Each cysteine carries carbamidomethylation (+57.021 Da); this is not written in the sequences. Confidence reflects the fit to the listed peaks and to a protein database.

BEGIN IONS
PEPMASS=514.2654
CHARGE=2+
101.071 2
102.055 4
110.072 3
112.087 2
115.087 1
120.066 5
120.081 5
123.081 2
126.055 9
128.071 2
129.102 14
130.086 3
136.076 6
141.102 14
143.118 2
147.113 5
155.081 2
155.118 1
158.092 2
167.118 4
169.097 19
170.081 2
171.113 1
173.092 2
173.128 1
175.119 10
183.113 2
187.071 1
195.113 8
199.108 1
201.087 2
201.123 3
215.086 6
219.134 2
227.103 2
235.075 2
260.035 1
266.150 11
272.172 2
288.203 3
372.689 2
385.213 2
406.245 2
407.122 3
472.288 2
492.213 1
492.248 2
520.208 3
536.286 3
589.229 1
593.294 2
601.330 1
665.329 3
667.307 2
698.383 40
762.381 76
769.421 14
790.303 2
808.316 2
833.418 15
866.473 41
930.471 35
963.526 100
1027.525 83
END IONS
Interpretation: PPAPETLM[Oxidation]R - high, 99%
Modified residues: oxidation on M8 | Precursor mass error: -0.6 ppm | Cleavages seen: 7 of 8 | Protein's organism: Homo sapiens | Peptide ends: one end was not made by the enzyme | Residues the ladder does not order: L7-M8
Annotated peaks: 102.055 is Imm-E, 112.087 is Imm-R-NH3, 158.092 is y1-NH3, 167.118 is a2, 175.119 is y1, 195.113 is b2, 266.150 is b3, 372.689 is y6-H2O^2, 472.288 is y4-CH4SO, 492.248 is b5, 536.286 is y4, 593.294 is b6, 601.330 is y5-CH4SO, 665.329 is y5, 698.383 is y6-CH4SO, 762.381 is y6, 769.421 is y7-CH4SO, 833.418 is y7, 866.473 is y8-CH4SO, 930.471 is y8, 1027.525 is precursor

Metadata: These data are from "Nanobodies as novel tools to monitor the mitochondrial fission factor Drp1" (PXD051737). The sample originates from Homo sapiens. Sample details: strain: U2OS; material: cell lysate pull-down (bound fraction); extract: nanotrap immunoprecipitation. The digestion used trypsin. Mass spectrometer used: Q Exactive HF. These are deconvoluted peaks, so an ion of higher charge, the precursor included, can appear at its 1+ m/z.